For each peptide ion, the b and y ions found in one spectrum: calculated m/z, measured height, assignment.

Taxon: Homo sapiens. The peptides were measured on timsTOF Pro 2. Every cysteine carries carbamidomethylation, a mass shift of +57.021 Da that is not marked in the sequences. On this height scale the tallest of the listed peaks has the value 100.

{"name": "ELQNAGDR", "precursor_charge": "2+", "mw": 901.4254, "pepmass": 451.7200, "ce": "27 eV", "mz": [243.134,290.146,347.167,371.193,418.204,485.235,532.247,660.306,773.390], "abundance": [17,46,54,41,33,26,74,100,38], "label": ["b2","y2","y3","b3","y4","b4","y5","y6","y7"]}

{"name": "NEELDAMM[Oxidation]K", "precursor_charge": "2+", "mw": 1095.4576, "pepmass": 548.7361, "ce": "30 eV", "mz": [244.093,294.148,373.135,425.189,486.219,496.226,601.246,611.253,672.284,724.337,803.324,853.379,982.422], "abundance": [37,33,40,12,24,42,37,64,27,100,31,91,46], "label": ["b2","y2","b3","y3","b4","y4","b5","y5","b6","y6","b7","y7","y8"]}

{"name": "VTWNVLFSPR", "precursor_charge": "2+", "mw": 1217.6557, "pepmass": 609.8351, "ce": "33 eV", "mz": [272.172,359.204,501.246,506.272,600.314,619.356,713.398,718.425,832.468,860.466,1018.547,1119.595], "abundance": [42,50,35,95,32,85,9,76,100,12,38,26], "label": ["y2","y3","b4","y4","b5","y5","b6","y6","y7","b7","y8","y9"]}

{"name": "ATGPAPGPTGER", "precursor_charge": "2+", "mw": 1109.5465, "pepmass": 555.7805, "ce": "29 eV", "mz": [304.162,327.166,361.183,398.203,462.231,552.278,559.283,616.305,713.358,750.378,784.395,881.448,936.442,938.469,1039.517], "abundance": [8,4,5,27,5,9,8,19,100,6,14,11,1,22,5], "label": ["y2","b4","y3","b5","y4","b7","y5","y6","y7","b9","y8","y9","b11","y10","y11"]}

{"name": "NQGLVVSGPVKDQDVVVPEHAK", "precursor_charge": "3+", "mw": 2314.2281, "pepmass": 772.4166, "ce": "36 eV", "mz": [243.109,300.130,355.209,413.214,439.758,484.251,512.283,561.301,581.304,597.828,611.351,661.857,680.373,682.862,698.383,719.370,732.396,755.405,768.904,779.441,780.923,809.433,818.439,852.457,852.949,867.973,878.509,902.484,916.499,951.526,952.018,993.536,1008.560,1037.071,1121.595,1236.622], "abundance": [41,29,19,38,59,12,25,32,74,29,21,31,43,100,16,50,43,19,35,39,26,51,47,15,22,32,30,74,25,24,80,27,34,48,12,33], "label": ["b2","b3","y3","b4","y8²⁺","y4","b5","y10²⁺","y5","b12²⁺","b6","b13²⁺","y6","y12²⁺","b7","b14²⁺","y13²⁺","b8","b15²⁺","y7","y14²⁺","y15²⁺","b16²⁺","b9","y16²⁺","b17²⁺","y8","y17²⁺","b18²⁺","b10","y18²⁺","y9","y19²⁺","y20²⁺","y10","y11"]}

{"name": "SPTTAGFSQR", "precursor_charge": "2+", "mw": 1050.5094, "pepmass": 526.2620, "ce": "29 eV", "mz": [286.140,303.178,390.210,458.225,515.246,537.278,594.299,662.314,665.337,766.384,867.432,877.405,964.485], "abundance": [35,38,17,24,10,26,100,17,89,85,57,10,10], "label": ["b3","y2","y3","b5","b6","y4","y5","b7","y6","y7","y8","b9","y9"]}

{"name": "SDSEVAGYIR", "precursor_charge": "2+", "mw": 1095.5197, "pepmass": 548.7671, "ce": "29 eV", "mz": [203.066,288.203,290.098,419.141,451.266,508.288,518.209,579.325,589.246,678.393,807.436,809.331,894.468,1009.495], "abundance": [8,8,15,30,12,45,17,100,7,69,21,5,55,5], "label": ["b2","y2","b3","b4","y3","y4","b5","y5","b6","y6","y7","b8","y8","y9"]}